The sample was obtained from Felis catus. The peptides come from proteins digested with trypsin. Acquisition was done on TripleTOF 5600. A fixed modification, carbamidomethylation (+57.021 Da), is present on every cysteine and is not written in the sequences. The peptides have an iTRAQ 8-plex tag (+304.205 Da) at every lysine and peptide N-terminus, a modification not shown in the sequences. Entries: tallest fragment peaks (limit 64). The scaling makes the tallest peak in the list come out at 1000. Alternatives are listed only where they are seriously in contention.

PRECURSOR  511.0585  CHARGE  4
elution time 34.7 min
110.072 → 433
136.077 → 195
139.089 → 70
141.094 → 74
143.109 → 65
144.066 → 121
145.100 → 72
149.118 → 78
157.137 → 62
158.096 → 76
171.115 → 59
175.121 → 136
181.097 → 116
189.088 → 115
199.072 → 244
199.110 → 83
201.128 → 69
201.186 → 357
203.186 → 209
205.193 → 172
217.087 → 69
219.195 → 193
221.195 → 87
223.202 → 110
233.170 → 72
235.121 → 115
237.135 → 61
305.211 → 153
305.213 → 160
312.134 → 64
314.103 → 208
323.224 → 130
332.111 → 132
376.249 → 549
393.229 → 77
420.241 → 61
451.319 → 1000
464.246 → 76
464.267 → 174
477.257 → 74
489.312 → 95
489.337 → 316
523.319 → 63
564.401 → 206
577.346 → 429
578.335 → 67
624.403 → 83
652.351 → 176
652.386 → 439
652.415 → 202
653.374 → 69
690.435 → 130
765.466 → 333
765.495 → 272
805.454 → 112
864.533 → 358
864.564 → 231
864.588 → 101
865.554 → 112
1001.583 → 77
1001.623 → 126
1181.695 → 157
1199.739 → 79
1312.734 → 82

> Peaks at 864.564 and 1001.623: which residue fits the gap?
A difference of 137.059 is observed; it matches histidine (H), residue mass 137.059.

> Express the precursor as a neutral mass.
Subtract 1.00728 from the m/z and multiply the result by 4: 2040.205 Da.

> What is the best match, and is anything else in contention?
- ALYIVHPTMFIK, 0.99

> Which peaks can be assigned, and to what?
- 110.072: immonium H
- 136.077: immonium Y
- 305.213: intact tag
- 376.249: b1
- 393.229: y7+++
- 451.319: y1
- 489.337: b2
- 564.401: y2
- 624.403: a3
- 652.386: b3
- 765.495: b4
- 864.564: b5
- 1001.623: b6
- 1181.695: b8-H2O
- 1312.734: b9-H2O

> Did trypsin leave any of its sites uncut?
None present.

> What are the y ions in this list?
y1, y2 and y7.

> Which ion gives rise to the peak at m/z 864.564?
m/z 864.564 is due to b5, that is, the first 5 residues (ALYIV), charge 1+.